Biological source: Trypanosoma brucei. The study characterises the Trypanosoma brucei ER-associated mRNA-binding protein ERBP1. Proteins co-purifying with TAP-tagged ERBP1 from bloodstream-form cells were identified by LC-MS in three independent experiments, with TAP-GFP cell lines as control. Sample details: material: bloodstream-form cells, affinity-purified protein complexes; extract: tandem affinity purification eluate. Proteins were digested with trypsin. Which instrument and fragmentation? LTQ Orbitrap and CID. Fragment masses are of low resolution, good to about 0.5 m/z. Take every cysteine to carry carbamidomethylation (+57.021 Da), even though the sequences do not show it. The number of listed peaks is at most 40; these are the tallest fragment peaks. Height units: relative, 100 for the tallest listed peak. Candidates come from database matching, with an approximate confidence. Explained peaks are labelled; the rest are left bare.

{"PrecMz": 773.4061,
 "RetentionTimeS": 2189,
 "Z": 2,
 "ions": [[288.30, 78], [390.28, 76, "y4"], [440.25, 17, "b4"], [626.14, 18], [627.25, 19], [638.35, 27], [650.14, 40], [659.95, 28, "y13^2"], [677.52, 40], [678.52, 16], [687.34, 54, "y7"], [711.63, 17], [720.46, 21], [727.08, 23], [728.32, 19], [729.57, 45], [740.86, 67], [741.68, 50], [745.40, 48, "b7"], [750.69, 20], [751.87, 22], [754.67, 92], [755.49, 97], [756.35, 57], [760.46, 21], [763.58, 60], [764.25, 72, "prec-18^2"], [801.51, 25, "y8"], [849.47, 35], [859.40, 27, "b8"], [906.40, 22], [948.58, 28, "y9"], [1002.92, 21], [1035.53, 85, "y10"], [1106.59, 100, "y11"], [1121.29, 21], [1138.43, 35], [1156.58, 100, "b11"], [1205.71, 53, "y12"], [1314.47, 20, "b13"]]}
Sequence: VQLVASM[+15.9949]NPTVSAGR (very strong)
Mods: oxidation on M7
Calculated monoisotopic mass: 1544.7981 Da
Precursor mass error: -0.3 ppm
Explained intensity: 43%
Bonds covered: 9 of 14
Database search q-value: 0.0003
Protein: Cytoplasmic dynein 2 heavy chain 1 (Tb11.02.0030, Q386R7)
Protein's organism: Trypanosoma brucei
Measured neutral mass: 1544.798 Da